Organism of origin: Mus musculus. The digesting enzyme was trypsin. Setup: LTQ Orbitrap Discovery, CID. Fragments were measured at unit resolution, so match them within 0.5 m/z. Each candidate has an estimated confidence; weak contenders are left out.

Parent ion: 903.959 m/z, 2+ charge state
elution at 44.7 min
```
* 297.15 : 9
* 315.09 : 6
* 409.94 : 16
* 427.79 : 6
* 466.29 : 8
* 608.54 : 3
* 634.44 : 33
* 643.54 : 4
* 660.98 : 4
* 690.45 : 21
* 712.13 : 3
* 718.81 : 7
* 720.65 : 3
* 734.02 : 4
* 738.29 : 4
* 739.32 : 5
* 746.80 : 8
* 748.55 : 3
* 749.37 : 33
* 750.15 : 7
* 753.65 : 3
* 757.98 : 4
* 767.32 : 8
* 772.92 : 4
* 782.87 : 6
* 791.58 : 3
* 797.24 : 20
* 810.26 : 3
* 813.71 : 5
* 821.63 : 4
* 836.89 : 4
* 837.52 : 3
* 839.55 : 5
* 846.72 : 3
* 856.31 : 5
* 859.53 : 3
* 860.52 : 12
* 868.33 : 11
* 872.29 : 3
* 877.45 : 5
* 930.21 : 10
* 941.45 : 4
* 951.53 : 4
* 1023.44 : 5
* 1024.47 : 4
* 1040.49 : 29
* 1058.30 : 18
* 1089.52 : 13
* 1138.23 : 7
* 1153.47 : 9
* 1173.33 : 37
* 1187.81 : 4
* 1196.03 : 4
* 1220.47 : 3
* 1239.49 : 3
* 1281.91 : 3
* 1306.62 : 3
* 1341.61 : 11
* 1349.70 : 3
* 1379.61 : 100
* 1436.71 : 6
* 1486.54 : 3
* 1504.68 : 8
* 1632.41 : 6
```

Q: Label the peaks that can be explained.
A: 297.15 b3-18; 315.09 b3; 409.94 b4-18; 466.29 y3; 634.44 y5; 690.45 y11(2+); 739.32 a7; 746.80 y12(2+); 749.37 y6; 767.32 b7; 797.24 y13(2+); 860.52 y7-17; 877.45 y7; 930.21 b8; 1023.44 y8-17; 1024.47 y8-17 isotope; 1040.49 y8 or b9-18; 1058.30 b9; 1153.47 y9; 1173.33 b10; 1341.61 b12; 1379.61 y11; 1486.54 b13-18; 1504.68 b13

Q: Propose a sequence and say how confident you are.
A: (+57.02)-GVTLPELYQDPAYQR [fairly high]

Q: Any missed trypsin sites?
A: The peptide contains none.

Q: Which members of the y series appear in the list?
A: y3, y5, y6, y7, y9, y11, y12 and y13.